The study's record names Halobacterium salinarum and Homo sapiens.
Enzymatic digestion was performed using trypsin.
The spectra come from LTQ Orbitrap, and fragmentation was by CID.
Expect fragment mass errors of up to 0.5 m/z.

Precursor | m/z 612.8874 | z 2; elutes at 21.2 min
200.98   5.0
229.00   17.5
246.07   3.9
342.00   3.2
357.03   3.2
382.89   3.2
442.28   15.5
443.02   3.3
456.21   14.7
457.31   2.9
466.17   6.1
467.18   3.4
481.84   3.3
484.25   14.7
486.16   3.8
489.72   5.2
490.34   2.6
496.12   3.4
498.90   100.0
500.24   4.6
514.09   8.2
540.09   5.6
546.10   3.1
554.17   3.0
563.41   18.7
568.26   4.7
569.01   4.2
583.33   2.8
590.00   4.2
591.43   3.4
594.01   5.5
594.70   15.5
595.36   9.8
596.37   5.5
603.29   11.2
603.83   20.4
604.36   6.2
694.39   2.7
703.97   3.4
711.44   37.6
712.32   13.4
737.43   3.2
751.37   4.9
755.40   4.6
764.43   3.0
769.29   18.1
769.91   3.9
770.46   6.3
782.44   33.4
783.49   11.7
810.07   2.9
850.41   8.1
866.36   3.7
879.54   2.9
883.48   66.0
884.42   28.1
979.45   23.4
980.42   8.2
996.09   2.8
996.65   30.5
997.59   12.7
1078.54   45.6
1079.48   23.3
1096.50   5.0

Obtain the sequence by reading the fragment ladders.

In neutral form, the 2+ precursor at m/z 612.8874 has a mass of 1223.760 Da.

We read the y series from the C-terminus, starting from water plus a proton (19.018):
y2 246.07: +227.05 = a mass that would fit A + R, or K/Q + V, or L/I + N
y4 456.21: +210.14 = a mass that would fit L/I + P
y6 711.44: +255.23 = a mass that would fit R + V
y7 782.44: +71.00 = A
y8 883.48: +101.04 = T
y9 996.65: +113.17 = L/I
Last y -> MH+ (whole peptide): 228.12 = a mass that would fit D + L/I, or E + V, or M + P, or N + N

b series | from N-terminus | start H+ (1.007):
b2 229.00: +227.99 = a mass that would fit D + L/I, or E + V, or M + P, or N + N
b3 342.00: +113.00 = L/I
b4 443.02: +101.02 = T
b5 514.09: +71.07 = A
b7 769.29: +255.20 = a mass that would fit R + V
b8 866.36: +97.07 = P
b9 979.45: +113.09 = L/I
b10 1078.54: +99.09 = V
MH+ less water exceeds the last b ion by 128.22, corresponding to K/Q

Sequence with mass gaps: [gap 227.99]LTA[gap 255.20]PLV(K/Q). Mass does not tell L from I, so L stands for either.

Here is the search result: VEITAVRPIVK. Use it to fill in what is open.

227.99 Da is VE, whose residues add up to 228.111.
255.20 Da is VR, whose residues add up to 255.170.
Peptide mass: 1223.760 Da (calculated).

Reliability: 99%
Peak labels: y2+ (246.07); y4+ (456.21); y6+ (711.44); y7+ (782.44); y8+ (883.48); y8++ (442.28); y9+ (996.65); y9++ (498.90); y10++ (563.41); b2+ (229.00); b3+ (342.00); b4+ (443.02); b5+ (514.09); b7+ (769.29); b8+ (866.36); b9+ (979.45); b10+ (1078.54); y6-NH3+ (694.39); y7-H2O+ (764.43); b5-H2O+ (496.12); b7-H2O+ (751.37); a2+ (200.98); a5+ (486.16); y5-NH3+ or b6-H2O+ (595.36); precursor-H2O++ (603.83); y4+ isotope (457.31); y6+ isotope (712.32); y7+ isotope (783.49); y8+ isotope (884.42); b9+ isotope (980.42); y9+ isotope (997.59); b10+ isotope (1079.48)